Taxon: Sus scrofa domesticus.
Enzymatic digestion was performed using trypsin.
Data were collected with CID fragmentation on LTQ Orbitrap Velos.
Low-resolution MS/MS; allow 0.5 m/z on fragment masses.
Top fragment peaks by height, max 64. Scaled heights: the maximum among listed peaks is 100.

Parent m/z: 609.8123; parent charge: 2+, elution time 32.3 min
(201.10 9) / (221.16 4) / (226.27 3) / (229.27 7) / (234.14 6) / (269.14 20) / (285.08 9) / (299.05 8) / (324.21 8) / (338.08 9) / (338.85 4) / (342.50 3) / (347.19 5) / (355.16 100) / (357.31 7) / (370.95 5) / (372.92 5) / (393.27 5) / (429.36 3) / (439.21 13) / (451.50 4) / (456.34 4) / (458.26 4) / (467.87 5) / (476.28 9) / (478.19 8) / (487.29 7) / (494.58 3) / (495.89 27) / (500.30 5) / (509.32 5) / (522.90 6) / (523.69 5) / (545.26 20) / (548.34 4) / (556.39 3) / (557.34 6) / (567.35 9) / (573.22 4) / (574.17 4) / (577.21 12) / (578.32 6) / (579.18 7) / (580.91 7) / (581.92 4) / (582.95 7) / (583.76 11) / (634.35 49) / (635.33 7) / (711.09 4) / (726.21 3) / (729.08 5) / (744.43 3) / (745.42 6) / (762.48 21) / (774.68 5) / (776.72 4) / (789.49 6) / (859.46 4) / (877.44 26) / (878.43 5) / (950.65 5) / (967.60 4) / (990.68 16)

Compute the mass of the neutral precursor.
First m/z − 1.00728, then × 2: 1217.610 Da.

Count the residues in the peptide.
11 residues in total.

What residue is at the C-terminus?
Residue: lysine (K).

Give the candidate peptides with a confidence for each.
1) EVLDQGTEISK [99%]

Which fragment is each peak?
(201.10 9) a2 / (221.16 4) n/a / (226.27 3) n/a / (229.27 7) b2 / (234.14 6) y2 / (269.14 20) n/a / (285.08 9) n/a / (299.05 8) n/a / (324.21 8) b3-H2O / (338.08 9) n/a / (338.85 4) n/a / (342.50 3) n/a / (347.19 5) y3 / (355.16 100) n/a / (357.31 7) n/a / (370.95 5) n/a / (372.92 5) n/a / (393.27 5) n/a / (429.36 3) a4 / (439.21 13) b4-H2O or y8(2+) / (451.50 4) n/a / (456.34 4) n/a / (458.26 4) y4-H2O / (467.87 5) n/a / (476.28 9) y4 / (478.19 8) n/a / (487.29 7) n/a / (494.58 3) n/a / (495.89 27) y9(2+) / (500.30 5) n/a / (509.32 5) n/a / (522.90 6) n/a / (523.69 5) n/a / (545.26 20) y10(2+) / (548.34 4) n/a / (556.39 3) n/a / (557.34 6) n/a / (567.35 9) b5-H2O / (573.22 4) n/a / (574.17 4) n/a / (577.21 12) y5 / (578.32 6) n/a / (579.18 7) n/a / (580.91 7) n/a / (581.92 4) n/a / (582.95 7) n/a / (583.76 11) n/a / (634.35 49) y6 / (635.33 7) y6+i / (711.09 4) n/a / (726.21 3) n/a / (729.08 5) n/a / (744.43 3) y7-H2O / (745.42 6) y7-NH3 / (762.48 21) y7 / (774.68 5) n/a / (776.72 4) n/a / (789.49 6) n/a / (859.46 4) y8-H2O / (877.44 26) y8 / (878.43 5) y8+i / (950.65 5) n/a / (967.60 4) b9-H2O / (990.68 16) y9

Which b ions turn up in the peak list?
b2.

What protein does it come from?
Cilia and flagella associated protein 221 (CFAP221, A0A8D1H668), residues 341 to 351 (shared; other genes: 13).

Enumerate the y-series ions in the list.
y2, y3, y4, y5, y6, y7, y8, y9 and y10.

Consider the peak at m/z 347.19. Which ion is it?
What appears at m/z 347.19 is y3, namely the last 3 residues (ISK), charge 1+.